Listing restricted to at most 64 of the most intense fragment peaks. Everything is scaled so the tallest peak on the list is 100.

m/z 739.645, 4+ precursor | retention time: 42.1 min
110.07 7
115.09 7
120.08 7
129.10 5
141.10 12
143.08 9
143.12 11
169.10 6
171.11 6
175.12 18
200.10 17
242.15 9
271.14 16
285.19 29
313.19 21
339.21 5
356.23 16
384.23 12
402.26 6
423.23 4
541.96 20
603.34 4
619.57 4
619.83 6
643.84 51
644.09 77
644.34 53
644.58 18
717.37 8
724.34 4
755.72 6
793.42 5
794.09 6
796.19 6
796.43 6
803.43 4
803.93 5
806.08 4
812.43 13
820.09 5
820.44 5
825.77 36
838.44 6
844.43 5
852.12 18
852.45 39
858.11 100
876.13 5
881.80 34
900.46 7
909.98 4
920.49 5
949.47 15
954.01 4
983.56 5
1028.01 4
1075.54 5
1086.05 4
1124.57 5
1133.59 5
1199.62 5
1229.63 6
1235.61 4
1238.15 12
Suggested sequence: AAGIAPPLDTVNPDFRDISFLVEDARR (confidence 0.90)
Bonds covered: 12 of 26
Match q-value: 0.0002
Source protein: Citrate lyase subunit beta / citryl-CoA lyase (SAMN02745219_00139, A0A1M6AGQ1)
Stretches of unproven order: T10-D14, F15-D17, I18-D24, A25-R26
Annotated peaks:
- y1, 175.12
- y3, 402.26
- y10^2+, 603.34
- y13^2+, 812.43
- y13^3+, 541.96
- y18^2+, 1075.54
- y18^3+, 717.37
- y19^3+, 755.72
- y20^3+, 793.42
- y21^2+, 1238.15
- y21^3+, 825.77
- y22^3+, 858.11
- y23^3+, 881.80
- b2, 143.08
- b3, 200.10
- b4, 313.19
- b5, 384.23
- y13-H2O^2+, 803.43
- y13-NH3^2+, 803.93
- y19-NH3^2+, 1124.57
- y21-NH3^2+, 1229.63
- a2, 115.09
- a4, 285.19
- a5, 356.23
- internal AP-CO, 141.10
- internal GI-CO, 143.12
- internal AP, 169.10
- internal GI, 171.11
- internal AGI, 242.15
- internal GIAP, 339.21
- immonium F, 120.08

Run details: Sample source (organism): Desulfofundulus sp. TPOSR. The enzyme used for digestion was trypsin. Setup: Orbitrap Exploris 480, HCD.